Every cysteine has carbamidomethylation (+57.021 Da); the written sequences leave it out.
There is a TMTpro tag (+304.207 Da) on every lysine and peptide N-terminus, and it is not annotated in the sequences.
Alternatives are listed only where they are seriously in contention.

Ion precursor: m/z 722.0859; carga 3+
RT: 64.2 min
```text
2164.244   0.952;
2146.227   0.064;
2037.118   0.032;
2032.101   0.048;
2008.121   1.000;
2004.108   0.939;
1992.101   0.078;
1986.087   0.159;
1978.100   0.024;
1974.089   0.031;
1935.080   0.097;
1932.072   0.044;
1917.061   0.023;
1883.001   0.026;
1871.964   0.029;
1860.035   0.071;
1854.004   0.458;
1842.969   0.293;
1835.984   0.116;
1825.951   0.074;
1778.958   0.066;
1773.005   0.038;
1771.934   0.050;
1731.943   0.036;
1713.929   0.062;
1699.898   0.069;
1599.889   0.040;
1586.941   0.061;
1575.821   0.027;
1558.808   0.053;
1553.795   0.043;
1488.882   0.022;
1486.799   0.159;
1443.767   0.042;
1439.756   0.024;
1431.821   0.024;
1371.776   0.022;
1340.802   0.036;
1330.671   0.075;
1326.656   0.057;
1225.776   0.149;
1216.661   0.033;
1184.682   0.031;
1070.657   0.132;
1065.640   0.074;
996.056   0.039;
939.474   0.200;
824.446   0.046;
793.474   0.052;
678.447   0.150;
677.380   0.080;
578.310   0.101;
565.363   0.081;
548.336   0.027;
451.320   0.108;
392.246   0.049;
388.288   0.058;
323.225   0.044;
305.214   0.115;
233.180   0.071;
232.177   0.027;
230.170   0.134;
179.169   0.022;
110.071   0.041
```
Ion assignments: intact tag 305.214 | b1 392.246 | y1 451.320 | y2-NH3 548.336 | y2 565.363 | b3 578.310 | b4 677.380 | y3 678.447 | y4 793.474 | b5 824.446 | b6 939.474 | y5 1225.776 | y6 1340.802 | b7 1371.776 | b8 1486.799 | y8 1586.941 | b9 1599.889 | b10 1713.929 | y10 1773.005 | parent 2164.244
Leading candidate: SGEVFDKDLNK
Est. probability: 0.99
Alternatives: none in contention
Chemical formula: C78[13C]21H161N17[15N]6O29
Precursor mass error: +0.1 ppm
Explained intensity: 34%
Cleavages seen: 9 of 10
Stretches of unproven order: G2-E3

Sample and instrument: The sample analysed here came from Rattus norvegicus. The sample: material: hippocampus; time: young adult (8 weeks old at start); tmt mix: ethanol gavage and water gavage rats; fraction: 3. Enzyme used for proteolysis: trypsin. Spectra from Q Exactive HF.